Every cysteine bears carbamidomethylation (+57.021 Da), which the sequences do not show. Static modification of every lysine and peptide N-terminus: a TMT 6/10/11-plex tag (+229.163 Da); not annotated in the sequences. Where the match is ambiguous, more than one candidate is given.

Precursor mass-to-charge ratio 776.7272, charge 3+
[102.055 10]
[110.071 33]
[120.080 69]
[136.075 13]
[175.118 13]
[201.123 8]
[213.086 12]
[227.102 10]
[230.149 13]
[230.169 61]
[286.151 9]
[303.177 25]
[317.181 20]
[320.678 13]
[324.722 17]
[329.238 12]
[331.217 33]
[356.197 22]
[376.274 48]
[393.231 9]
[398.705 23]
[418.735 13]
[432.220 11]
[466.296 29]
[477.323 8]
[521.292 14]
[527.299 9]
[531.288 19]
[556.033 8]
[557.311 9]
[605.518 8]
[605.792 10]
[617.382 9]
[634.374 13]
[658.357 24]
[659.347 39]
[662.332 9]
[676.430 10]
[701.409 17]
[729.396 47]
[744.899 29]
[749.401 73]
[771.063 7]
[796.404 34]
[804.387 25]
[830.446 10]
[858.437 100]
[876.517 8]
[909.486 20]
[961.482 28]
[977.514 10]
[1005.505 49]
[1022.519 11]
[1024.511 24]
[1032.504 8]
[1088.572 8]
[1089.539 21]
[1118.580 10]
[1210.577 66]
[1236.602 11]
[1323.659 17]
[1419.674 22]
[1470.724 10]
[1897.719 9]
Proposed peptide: TPETAEFLGEDLHQVEQR (prob. 99%)
Elemental formula: C98[13C]4H159N26[15N]O35; Matched intensity: 61%; Backbone bonds with an ion: 15 of 17; Protein match: SH3 domain binding protein 1 (SH3BP1, A0ABI8A0Z6); Observed mass: 2327.160 Da
Fragment assignments:
b(6): 858.437
Imm-F: 120.080
y(10): 1210.577
cleaved tag: 230.169
b(7): 1005.505
b(5): 729.396
y(5): 659.347
y(6): 796.404
b(1): 331.217
Imm-H: 110.071
y(2): 303.177
y(8): 1024.511
b(4): 658.357
y(6)^2: 398.705
b(11): 1419.674
y(7): 909.486
y(4): 531.288
a(5): 701.409
y(11): 1323.659
y(1): 175.118
y(3): 432.220
a(6): 830.446
y(12): 1470.724
a(7): 977.514
b(8): 1118.580
internal-PE: 227.102
Imm-E: 102.055
y(10)^2: 605.792
b(3): 557.311
y(2)-NH3: 286.151
y(11)^2: 662.332

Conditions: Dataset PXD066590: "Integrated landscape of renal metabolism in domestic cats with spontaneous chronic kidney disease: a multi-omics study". The specimen is from Felis catus. Experimental condition: material: kidney cortex. Digestion: trypsin. Mass spectrometer: Orbitrap Fusion Lumos.